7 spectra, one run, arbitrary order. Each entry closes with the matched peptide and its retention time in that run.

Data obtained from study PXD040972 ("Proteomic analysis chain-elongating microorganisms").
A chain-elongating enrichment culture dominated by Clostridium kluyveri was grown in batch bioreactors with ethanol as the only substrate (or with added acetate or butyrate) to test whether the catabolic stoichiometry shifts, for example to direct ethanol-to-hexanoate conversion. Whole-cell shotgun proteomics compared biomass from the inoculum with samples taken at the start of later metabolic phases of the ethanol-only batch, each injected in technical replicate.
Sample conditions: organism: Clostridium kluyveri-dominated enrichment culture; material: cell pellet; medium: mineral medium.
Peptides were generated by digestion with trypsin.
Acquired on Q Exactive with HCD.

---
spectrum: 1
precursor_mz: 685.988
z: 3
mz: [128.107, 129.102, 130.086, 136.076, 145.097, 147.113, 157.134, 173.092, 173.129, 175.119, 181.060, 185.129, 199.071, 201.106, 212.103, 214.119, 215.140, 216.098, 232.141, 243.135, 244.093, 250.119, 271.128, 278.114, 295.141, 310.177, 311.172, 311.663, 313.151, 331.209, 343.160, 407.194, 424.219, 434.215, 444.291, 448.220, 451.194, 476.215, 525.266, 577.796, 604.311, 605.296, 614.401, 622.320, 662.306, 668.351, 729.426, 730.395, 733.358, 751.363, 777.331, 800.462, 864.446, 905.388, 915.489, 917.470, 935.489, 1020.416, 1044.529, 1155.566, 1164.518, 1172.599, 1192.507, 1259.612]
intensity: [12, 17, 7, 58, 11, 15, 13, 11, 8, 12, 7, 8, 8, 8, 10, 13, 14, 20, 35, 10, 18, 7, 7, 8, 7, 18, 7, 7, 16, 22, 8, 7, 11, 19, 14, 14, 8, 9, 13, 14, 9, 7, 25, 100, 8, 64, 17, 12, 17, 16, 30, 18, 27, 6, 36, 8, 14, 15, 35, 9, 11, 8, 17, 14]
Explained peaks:
147.113	y1 +K
310.177	y2 +Y
424.219	y3 +N
525.266	y4 +T
622.320	y5 +P
311.663	y5(2+)
751.363	y6 +E
864.446	y7 +L
935.489	y8 +A
278.114	b2 +YN
434.215	b3 +R
662.306	b5 +PM
777.331	b6 +D
905.388	b7 +Q
1020.416	b8 +D
1192.507	b10 +TA
129.102	y1-H2O
130.086	y1-NH3
407.194	y3-NH3
604.311	y5-H2O
605.296	y5-NH3
733.358	y6-H2O
917.470	y8-H2O
250.119	a2
145.097	int(TA-CO)
157.134	int(AL-CO)
173.092	int(TA)
185.129	int(AL)
215.140	int(LE-CO)
216.098	int(TN)
243.135	int(LE)
244.093	int(DQ)
295.141	int(PTN-H2O)
313.151	int(PTN)
476.215	int(PTNY)
136.076	imm. Y
Candidate sequences:
#1 YNRPMDQDTALEPTNYK: 99%
Eluted at 55.4 min

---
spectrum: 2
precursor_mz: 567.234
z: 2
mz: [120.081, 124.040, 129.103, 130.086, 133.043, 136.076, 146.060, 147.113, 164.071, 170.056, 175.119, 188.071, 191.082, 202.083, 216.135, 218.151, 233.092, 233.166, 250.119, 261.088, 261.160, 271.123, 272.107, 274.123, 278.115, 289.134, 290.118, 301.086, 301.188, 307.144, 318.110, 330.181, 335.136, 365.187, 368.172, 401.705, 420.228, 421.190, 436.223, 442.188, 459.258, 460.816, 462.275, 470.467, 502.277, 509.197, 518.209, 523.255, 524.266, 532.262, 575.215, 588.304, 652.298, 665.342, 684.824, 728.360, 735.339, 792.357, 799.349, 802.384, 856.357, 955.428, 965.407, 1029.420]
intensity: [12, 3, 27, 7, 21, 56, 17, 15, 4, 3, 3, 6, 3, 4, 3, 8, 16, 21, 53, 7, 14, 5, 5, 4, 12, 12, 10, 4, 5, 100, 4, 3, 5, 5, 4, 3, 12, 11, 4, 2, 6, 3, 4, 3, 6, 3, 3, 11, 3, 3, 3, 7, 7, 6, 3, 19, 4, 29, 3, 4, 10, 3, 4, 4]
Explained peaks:
147.113	y1 +K
218.151	y2 +A
365.187	y3 +M[Oxidation]
436.223	y4 +A
523.255	y5 +S
652.298	y6 +E
856.357	y8 +GM[Oxidation]
278.115	b2 +NY
335.136	b3 +G
129.103	y1-H2O
130.086	y1-NH3
301.188	y3-CH4SO
459.258	y5-CH4SO
588.304	y6-CH4SO
735.339	y7-CH4SO
792.357	y8-CH4SO
955.428	y9-CH4SO
261.088	b2-NH3
318.110	b3-NH3
250.119	a2
307.144	a3
290.118	int(AM[Oxidation]A)
136.076	imm. Y
Candidate sequences:
#1 NYGM[Oxidation]ESAM[Oxidation]AK: 99%
Eluted at 8.5 min

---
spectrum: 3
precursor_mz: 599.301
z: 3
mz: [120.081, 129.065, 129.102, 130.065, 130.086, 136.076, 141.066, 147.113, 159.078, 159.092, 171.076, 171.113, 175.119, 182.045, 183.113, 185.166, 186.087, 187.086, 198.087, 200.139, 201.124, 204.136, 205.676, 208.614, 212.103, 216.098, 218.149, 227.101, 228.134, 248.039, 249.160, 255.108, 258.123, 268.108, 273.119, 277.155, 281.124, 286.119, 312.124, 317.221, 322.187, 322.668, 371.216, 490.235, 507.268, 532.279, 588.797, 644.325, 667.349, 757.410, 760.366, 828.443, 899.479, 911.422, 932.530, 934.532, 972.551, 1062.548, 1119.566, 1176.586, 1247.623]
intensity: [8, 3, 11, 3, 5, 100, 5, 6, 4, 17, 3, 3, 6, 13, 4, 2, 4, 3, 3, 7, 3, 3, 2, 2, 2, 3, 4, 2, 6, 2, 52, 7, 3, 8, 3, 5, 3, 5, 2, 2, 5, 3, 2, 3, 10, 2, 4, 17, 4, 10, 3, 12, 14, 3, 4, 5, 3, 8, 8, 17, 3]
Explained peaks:
175.119	y1 +R
322.187	y2 +F
507.268	y4 +NA
644.325	y5 +H
322.668	y5(2+)
757.410	y6 +L
828.443	y7 +A
899.479	y8 +A
1062.548	y9 +Y
1119.566	y10 +G
1176.586	y11 +G
588.797	y11(2+)
1247.623	y12 +A
760.366	y16(2+)
277.155	b2 +YI
490.235	y4-NH3
249.160	a2
129.065	int(GA)
141.066	int(AS-H2O)
159.078	int(AS)
171.113	int(IG)
186.087	int(NA)
198.087	int(GAS-H2O)
216.098	int(GAS)
228.134	int(IGG)
273.119	int(GGAS)
120.081	imm. F
136.076	imm. Y
Candidate sequences:
#1 YIGGASAGGYAALHNAFR: 99%
Eluted at 77.9 min

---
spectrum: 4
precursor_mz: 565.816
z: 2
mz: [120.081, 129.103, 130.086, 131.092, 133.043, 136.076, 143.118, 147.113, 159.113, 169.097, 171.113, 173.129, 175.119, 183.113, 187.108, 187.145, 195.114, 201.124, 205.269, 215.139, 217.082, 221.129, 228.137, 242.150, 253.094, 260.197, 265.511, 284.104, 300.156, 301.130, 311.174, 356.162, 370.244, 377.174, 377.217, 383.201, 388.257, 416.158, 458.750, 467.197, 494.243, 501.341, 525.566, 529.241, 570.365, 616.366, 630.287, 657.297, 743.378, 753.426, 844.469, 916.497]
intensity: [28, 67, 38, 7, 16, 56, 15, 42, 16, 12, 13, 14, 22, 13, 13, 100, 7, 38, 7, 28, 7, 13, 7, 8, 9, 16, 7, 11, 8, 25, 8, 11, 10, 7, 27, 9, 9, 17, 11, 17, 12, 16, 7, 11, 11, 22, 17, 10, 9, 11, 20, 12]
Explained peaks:
147.113	y1 +K
260.197	y2 +L
388.257	y3 +Q
501.341	y4 +I
616.366	y5 +D
753.426	y6 +H
377.217	y6(2+)
916.497	y7 +Y
458.750	y7(2+)
215.139	b2 +TL
630.287	b5 +YHD
743.378	b6 +I
129.103	y1-H2O
130.086	y1-NH3
370.244	y3-H2O
187.145	a2
242.150	int(IQ)
253.094	int(HD)
301.130	int(YH)
416.158	int(YHD)
529.241	int(LYHD)
136.076	imm. Y
Candidate sequences:
#1 TLYHDIQLK: 99%
Eluted at 45.5 min

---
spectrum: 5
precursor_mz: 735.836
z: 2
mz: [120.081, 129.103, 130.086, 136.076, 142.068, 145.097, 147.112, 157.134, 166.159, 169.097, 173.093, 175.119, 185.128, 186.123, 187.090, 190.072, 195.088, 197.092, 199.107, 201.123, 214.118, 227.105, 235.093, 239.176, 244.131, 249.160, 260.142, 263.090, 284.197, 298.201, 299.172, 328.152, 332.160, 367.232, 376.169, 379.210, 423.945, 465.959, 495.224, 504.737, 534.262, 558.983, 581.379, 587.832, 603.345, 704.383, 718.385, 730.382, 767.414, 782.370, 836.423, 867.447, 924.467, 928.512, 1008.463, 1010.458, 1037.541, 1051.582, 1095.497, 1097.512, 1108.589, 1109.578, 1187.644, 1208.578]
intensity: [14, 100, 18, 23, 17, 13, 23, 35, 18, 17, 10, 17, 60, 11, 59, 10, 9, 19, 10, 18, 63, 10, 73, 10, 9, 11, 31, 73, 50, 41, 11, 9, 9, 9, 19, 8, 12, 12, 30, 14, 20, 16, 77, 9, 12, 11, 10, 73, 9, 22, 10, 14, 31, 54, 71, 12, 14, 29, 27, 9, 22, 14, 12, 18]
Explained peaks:
147.112	y1 +K
495.224	y4 +C[Carbamidomethyl]ST
782.370	y7 +TSV
1008.463	y9 +PE
504.737	y9(2+)
1095.497	y10 +S
1208.578	y11 +L
263.090	b2 +MM
376.169	b3 +L
129.103	y1-H2O
130.086	y1-NH3
332.160	y6-H2O(2+)
235.093	a2
328.152	int(PET)
Candidate sequences:
#1 MMLSPETSVC[Carbamidomethyl]STK: 99%
Eluted at 55.0 min

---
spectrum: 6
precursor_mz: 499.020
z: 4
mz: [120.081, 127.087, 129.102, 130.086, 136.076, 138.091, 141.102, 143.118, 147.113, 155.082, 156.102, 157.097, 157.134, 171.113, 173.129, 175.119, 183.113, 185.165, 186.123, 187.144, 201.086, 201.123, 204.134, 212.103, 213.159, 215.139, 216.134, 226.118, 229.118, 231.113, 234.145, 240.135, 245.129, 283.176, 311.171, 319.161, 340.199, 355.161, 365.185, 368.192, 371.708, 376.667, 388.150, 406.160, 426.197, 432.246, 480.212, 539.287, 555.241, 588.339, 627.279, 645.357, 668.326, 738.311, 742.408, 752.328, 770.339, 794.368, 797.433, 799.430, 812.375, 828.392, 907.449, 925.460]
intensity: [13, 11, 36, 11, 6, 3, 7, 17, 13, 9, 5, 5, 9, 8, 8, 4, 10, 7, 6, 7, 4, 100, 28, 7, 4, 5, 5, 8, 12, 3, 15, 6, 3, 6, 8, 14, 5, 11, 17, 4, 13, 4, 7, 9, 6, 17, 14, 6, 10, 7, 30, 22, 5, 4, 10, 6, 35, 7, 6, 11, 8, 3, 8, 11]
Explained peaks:
147.113	y1 +K
204.134	y2 +G
319.161	y3 +D
432.246	y4 +I
588.339	y6 +GV
645.357	y7 +G
742.408	y8 +P
371.708	y8(2+)
799.430	y9 +G
812.375	b7
925.460	b8 +I
129.102	y1-H2O
130.086	y1-NH3
186.123	y2-H2O
240.135	b2-H2O
794.368	b7-H2O
907.449	b8-H2O
539.287	b10-H2O(2+)
212.103	int(GPG)
311.171	int(VGPG)
355.161	int(PQE)
426.197	int(PQEA)
555.241	int(PQEAE)
668.326	int(PQEAEI)
Candidate sequences:
#1 EKPQEAEIVAVGPGGVIDGK: 99%
Eluted at 69.5 min

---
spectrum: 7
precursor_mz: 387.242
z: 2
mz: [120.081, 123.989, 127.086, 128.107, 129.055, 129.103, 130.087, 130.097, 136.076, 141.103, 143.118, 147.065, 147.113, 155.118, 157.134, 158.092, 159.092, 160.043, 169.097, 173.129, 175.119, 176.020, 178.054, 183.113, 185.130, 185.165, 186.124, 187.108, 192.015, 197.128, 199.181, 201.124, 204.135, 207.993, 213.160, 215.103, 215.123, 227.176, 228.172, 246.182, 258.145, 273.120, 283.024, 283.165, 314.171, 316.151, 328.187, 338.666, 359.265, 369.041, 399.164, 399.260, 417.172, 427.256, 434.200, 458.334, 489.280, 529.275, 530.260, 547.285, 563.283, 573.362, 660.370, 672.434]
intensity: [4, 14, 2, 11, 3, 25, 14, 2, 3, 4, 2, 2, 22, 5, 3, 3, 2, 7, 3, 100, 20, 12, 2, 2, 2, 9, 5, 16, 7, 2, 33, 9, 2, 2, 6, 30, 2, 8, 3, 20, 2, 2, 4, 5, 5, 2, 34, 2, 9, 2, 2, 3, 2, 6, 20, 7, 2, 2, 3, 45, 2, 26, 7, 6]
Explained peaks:
147.113	y1 +K
246.182	y2 +V
359.265	y3 +L
458.334	y4 +V
573.362	y5 +D
672.434	y6 +V
201.124	b2 +TV
316.151	b3 +D
129.103	y1-H2O
130.087	y1-NH3
228.172	y2-H2O
183.113	b2-H2O
173.129	a2
314.171	int(VDV)
328.187	int(DVL)
427.256	int(VDVL)
Candidate sequences:
#1 TVDVLVK: 99%
Eluted at 28.6 min